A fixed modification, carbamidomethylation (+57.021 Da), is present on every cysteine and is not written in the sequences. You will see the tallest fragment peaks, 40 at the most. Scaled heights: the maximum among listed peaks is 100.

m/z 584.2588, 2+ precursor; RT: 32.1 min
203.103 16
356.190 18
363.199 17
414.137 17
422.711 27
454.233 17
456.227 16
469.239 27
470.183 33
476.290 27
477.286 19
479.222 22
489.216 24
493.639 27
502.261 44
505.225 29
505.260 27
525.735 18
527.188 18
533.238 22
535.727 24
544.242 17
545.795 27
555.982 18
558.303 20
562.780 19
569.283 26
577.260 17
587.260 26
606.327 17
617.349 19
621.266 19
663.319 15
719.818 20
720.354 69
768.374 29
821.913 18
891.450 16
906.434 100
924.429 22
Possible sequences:
- NM[Oxidation]WDEISTR - secure, 99%
Modified residues: oxidation on M2
Formula: C48H74N14O18S
Calculated mass: 1166.5026 Da
Mass error: +0.4 ppm
Matched intensity: 23%
Cleavages seen: 4 of 8
Protein match: Putrescine-binding periplasmic protein (BruAb1_1599, Q57BR1)
Location: 110-118
Taxon: Brucella abortus
Observed mass: 1166.503 Da
Assignments:
mz,ion
363.199,y3+
476.290,y4+
544.242,internal WDEI
720.354,y6+
906.434,y7+

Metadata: Sampled organism(s): Brucella abortus. Experimental condition: material: cell lysate; extract: Strep-tag affinity pull-down of MpcA (MagStrep XT beads). Proteins were cut into peptides with trypsin. Mass spectrometer: timsTOF Pro.